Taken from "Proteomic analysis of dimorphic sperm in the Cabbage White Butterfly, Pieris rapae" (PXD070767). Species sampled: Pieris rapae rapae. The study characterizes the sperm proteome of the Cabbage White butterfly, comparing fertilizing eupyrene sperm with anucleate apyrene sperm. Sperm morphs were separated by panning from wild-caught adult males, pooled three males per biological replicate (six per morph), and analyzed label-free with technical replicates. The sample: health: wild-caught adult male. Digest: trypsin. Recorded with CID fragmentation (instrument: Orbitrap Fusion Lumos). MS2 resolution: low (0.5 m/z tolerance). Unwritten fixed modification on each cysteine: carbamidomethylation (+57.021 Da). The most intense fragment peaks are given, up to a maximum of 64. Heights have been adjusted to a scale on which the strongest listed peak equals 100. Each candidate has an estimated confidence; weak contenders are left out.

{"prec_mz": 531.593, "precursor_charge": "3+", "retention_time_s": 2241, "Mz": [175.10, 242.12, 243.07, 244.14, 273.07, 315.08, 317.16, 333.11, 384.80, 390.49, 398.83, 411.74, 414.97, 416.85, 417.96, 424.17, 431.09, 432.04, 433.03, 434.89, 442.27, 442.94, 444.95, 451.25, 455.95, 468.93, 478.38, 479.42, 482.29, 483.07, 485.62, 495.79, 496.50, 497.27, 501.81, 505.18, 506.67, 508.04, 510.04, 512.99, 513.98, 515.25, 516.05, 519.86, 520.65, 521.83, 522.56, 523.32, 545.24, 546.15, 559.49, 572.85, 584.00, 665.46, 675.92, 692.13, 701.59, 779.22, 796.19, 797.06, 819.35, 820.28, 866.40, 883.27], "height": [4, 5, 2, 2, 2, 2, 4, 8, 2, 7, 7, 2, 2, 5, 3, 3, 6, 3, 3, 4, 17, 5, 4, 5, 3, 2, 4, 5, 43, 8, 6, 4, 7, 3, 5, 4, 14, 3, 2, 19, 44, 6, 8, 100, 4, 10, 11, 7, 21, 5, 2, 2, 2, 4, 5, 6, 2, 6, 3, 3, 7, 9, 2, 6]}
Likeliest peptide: EIAKDEQSFNNAAR
Match confidence: 99%
Close rivals: nothing close
Mods: none; Cleavages seen: 6 of 13; Neutral mass: 1591.757 Da; Stretches of unproven order: E1-Q7
Peak assignments: 175.10 is y1; 317.16 is y3; 431.09 is y4; 442.27 is b4 or b8-H2O^2+; 545.24 is y5; 546.15 is y5 M+1; 692.13 is y6; 779.22 is y7